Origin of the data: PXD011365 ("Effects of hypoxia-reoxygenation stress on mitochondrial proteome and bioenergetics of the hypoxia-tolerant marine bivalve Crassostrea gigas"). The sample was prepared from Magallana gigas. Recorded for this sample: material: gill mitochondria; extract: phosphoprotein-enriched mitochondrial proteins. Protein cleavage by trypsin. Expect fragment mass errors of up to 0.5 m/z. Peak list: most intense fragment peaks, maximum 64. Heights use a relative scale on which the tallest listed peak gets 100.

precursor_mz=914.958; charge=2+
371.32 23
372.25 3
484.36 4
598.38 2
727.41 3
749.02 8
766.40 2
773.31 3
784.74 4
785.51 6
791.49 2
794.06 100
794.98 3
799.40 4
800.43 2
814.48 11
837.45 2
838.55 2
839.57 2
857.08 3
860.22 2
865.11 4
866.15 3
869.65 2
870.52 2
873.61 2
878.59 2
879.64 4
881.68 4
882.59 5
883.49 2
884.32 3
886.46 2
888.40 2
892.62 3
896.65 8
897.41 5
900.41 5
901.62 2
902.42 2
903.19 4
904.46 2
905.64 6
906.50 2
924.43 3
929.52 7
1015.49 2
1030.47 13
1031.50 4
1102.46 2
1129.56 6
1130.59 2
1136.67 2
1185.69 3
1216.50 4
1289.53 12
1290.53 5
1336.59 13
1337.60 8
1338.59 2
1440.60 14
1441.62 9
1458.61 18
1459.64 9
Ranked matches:
* ELPSLC[Carbamidomethyl]VTDSENIPVR, 99%
Chemical formula: C77H129N21O28S
Calculated monoisotopic mass: 1827.9037 Da
Bonds covered: 10 of 15
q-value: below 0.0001
Neutral mass: 1827.901 Da
Order taken from the database: E1-L2, P3-L5, P14-R16
What each peak is: 371.32 is y(3), 484.36 is y(4), 598.38 is y(5), 727.41 is y(6), 814.48 is y(7), 929.52 is y(8), 1030.47 is y(9), 1129.56 is y(10), 1289.53 is y(11), 794.06 is y(14)++, 799.40 is b(7), 900.41 is b(8), 1015.49 is b(9), 1102.46 is b(10), 1458.61 is b(13), 1440.60 is b(13)-H2O, 372.25 is y(3) iso1, 800.43 is b(7) iso1, 1031.50 is y(9) iso1, 1130.59 is y(10) iso1, 1290.53 is y(11) iso1, 1459.64 is b(13) iso1